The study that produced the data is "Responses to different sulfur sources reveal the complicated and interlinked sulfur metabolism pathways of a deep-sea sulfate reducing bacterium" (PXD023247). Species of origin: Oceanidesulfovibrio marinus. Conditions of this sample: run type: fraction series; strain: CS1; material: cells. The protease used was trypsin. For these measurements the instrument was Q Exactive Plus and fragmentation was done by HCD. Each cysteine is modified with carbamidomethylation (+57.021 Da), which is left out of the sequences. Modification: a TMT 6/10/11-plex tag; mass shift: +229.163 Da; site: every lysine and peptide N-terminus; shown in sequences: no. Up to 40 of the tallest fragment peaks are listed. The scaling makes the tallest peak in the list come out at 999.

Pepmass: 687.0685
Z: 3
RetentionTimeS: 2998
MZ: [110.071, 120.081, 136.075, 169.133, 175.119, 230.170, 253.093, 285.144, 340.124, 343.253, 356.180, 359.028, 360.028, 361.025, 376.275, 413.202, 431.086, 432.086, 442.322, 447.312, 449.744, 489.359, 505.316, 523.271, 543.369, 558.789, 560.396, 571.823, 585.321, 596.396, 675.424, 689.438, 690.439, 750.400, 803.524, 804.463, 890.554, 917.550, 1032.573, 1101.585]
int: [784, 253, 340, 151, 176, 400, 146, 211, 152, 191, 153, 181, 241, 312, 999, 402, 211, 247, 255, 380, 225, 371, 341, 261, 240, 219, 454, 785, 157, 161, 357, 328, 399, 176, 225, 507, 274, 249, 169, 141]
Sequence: TIVFISHDLDEALK (98%)
PTMs: only the fixed ones
Chemical formula: C89[13C]8H157N19[15N]2O27
Calculated monoisotopic mass: 2058.1767 Da
Error: +3.4 ppm
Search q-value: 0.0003
Labelled peaks: y1 = 376.275 | b8++ = 571.823 | imm H = 110.071 | y5 = 804.463 | y3 = 560.396 | tag ion = 230.170 | b4 = 690.439 | y2 = 489.359 | y4 = 689.438 | b6 = 890.554 | imm F = 120.081 | y6 = 917.550 | b3 = 543.369 | b5 = 803.524 | b11++ = 750.400 | y7 = 1032.573 | y8++ = 585.321 | SHD internal = 340.124 | HD internal = 253.093